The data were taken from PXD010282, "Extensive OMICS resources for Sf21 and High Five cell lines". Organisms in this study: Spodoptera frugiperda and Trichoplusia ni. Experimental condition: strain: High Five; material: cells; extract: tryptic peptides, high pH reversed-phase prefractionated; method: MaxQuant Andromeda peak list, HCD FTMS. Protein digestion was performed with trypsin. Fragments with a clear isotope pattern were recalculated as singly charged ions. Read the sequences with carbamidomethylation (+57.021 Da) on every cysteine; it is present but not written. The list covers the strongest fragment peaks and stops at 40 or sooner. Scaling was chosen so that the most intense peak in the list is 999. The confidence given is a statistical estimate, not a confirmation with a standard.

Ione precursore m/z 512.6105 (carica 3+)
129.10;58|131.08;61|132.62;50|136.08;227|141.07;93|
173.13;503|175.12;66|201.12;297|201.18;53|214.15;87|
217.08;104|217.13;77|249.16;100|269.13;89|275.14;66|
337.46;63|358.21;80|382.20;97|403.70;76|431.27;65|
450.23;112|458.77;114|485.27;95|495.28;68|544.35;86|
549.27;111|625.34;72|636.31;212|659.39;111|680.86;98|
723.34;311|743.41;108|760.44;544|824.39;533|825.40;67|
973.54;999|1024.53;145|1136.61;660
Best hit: GTQIYGGVTDIQKR [almost certain, 99%]
Elemental formula: C66H110N20O22
Share of listed intensity explained: 65%
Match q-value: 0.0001
Marked peaks:
ion	m/z
y1	175.12
y3	431.27
y4	544.35
y5	659.39
y6	760.44
y8²⁺	458.77
y9	973.54
y10	1136.61
y11²⁺	625.34
y6-NH3	743.41
y12-NH3²⁺	680.86
b2-H2O	141.07
b3-H2O	269.13
a2	131.08
int(VT-CO)	173.13
int(VT)	201.12
int(TD)	217.08
int(DIQK)	485.27
imm Y	136.08